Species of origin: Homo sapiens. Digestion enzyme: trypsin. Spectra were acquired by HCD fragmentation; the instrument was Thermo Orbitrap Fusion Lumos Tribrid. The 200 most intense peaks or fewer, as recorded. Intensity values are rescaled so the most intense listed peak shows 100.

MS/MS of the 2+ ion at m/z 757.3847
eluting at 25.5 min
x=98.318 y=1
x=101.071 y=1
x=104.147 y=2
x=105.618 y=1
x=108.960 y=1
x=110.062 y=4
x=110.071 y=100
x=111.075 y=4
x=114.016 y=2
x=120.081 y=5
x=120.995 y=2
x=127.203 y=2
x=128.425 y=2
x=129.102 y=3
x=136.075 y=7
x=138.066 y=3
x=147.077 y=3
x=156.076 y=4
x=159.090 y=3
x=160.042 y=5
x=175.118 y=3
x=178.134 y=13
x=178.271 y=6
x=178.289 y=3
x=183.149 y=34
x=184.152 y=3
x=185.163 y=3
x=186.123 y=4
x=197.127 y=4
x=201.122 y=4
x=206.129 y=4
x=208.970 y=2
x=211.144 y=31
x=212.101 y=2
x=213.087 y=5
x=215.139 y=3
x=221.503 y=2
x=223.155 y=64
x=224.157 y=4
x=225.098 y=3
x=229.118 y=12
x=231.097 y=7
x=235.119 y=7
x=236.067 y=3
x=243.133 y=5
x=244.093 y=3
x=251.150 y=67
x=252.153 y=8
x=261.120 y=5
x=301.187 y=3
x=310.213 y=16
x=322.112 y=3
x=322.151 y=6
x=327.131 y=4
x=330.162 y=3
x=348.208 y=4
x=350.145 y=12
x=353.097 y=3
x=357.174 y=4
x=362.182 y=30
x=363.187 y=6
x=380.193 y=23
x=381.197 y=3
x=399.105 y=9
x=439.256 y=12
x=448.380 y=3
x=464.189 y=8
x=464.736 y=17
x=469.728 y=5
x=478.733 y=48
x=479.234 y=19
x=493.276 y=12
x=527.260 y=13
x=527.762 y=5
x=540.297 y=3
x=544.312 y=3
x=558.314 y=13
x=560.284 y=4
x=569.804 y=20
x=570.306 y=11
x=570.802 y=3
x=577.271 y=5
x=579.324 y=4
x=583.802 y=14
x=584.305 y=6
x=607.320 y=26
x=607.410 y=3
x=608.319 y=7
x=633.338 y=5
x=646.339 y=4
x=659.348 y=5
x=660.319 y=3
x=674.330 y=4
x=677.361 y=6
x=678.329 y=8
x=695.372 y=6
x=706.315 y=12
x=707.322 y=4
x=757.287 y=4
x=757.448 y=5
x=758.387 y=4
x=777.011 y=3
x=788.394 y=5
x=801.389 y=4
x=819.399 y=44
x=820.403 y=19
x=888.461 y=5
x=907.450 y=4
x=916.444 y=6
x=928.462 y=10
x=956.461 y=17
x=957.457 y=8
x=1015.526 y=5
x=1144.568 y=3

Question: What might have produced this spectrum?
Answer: HLEINPDHPIVET
Est. probability: 99%

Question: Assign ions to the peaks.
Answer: immonium H at 110.071, b2 at 251.150, a2 at 223.155, b8++ at 478.733, b7 at 819.399, PI-CO internal at 183.149, PI internal at 211.144, b3-H2O at 362.182, b5 at 607.320, b3 at 380.193, b8++ 13C at 479.234, b7 13C at 820.403, b8 at 956.461, PIV internal at 310.213, b10++ at 583.802, b9++ at 527.260, y5 at 558.314, PDH internal at 350.145, VE internal at 229.118, b4 at 493.276, PIVE internal at 439.256, a8 at 928.462, b8 13C at 957.457, b2 13C at 252.153, NPDH internal at 464.189, b5 13C at 608.319, HP internal at 235.119, y2-H2O at 231.097, b10++ 13C at 584.305, y6 at 695.372, b3-H2O 13C at 363.187, y6-H2O at 677.361, b9++ 13C at 527.762, PD internal at 213.087, b8-H2O++ at 469.728, b11++ at 633.338, LE internal at 243.133, PDHPIV internal at 659.348, VE-CO internal at 201.122, y8 at 907.450, a2 13C at 224.157, PDHPI internal at 560.284, immonium H 13C at 111.075, b7-H2O at 801.389, a5 at 579.324, NPD internal at 327.131, b3 13C at 381.197, PI-CO internal 13C at 184.152, LE-CO internal at 215.139, NP internal at 212.101

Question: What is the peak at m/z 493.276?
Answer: m/z 493.276 is due to b4, that is, the first 4 residues (HLEI), charge 1+.

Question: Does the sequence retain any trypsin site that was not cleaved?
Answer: No site was missed.

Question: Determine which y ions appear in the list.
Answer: y5, y6 and y8.